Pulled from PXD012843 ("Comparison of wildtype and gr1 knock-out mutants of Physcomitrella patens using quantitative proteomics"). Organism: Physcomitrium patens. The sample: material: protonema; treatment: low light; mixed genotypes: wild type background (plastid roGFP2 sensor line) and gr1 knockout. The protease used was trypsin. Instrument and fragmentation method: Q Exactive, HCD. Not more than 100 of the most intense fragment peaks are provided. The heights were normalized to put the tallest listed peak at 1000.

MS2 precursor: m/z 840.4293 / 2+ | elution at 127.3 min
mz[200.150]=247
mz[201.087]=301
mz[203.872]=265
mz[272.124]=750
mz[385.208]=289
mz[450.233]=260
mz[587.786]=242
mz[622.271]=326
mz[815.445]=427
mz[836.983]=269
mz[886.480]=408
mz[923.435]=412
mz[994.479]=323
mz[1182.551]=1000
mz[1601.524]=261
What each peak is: y4 at 450.233, y6 at 622.271, y9 at 923.435, y10 at 994.479, y12 at 1182.551, b2 at 201.087, b3 at 272.124, b4 at 385.208
Call: AEALLSTATSIGDSSTR - firm
Monoisotopic mass: 1678.8374 Da
Precursor mass error: +4.0 ppm
Intensity explained: 63%
Backbone bonds with an ion: 8 of 16
From protein: Probable alanine--tRNA ligase, chloroplastic (LOC112275900, A0A2K1L053)
Position in protein: 881-897
Organism: Physcomitrium patens
Observed mass: 1678.844 Da
Residues the ladder does not order: A1-E2, S6-T7, T9-I11, G12-D13, S14-R17